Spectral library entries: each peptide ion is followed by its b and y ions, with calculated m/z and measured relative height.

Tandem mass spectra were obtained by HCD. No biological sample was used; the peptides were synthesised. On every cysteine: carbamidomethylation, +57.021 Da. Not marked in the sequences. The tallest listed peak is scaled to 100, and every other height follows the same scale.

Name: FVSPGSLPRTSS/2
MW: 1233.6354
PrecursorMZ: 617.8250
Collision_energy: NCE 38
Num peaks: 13
106.050 9 y1
193.082 6 y2
247.144 57 b2
334.176 10 b3
450.231 5 y4
451.241 49 y9^2
494.757 4 y10^2
547.283 100 y5
660.367 24 y6
747.400 44 y7
804.421 98 y8
901.474 97 y9
988.506 79 y10

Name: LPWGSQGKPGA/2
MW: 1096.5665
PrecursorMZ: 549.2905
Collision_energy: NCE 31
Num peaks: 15
211.144 15 b2
244.129 37 y3
397.223 4 b3
429.246 6 y5
444.222 8 y9^2
454.245 5 b4
492.749 100 y10^2
541.277 2 b5
557.304 2 y6
644.336 18 y7
669.336 2 b6
701.358 40 y8
854.452 12 b8
887.437 40 y9
984.490 8 y10

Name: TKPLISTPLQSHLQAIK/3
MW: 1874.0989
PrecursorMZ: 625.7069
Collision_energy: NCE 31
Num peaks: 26
147.113 12 y1
230.150 52 b2
260.197 4 y2
327.203 1 b3
331.234 7 y3
355.221 1 y6^2
398.737 1 y7^2
459.293 6 y4
476.297 7 b9^2
567.835 50 y10^2
572.377 7 y5
618.359 19 y11^2
661.875 31 y12^2
709.436 12 y6
718.417 59 y13^2
741.451 4 b7
774.959 17 y14^2
796.468 21 y7
808.462 4 b15^2
823.485 100 y15^2
924.526 13 y8
1037.610 6 y9
1134.663 72 y10
1235.711 11 y11
1322.743 20 y12
1435.827 7 y13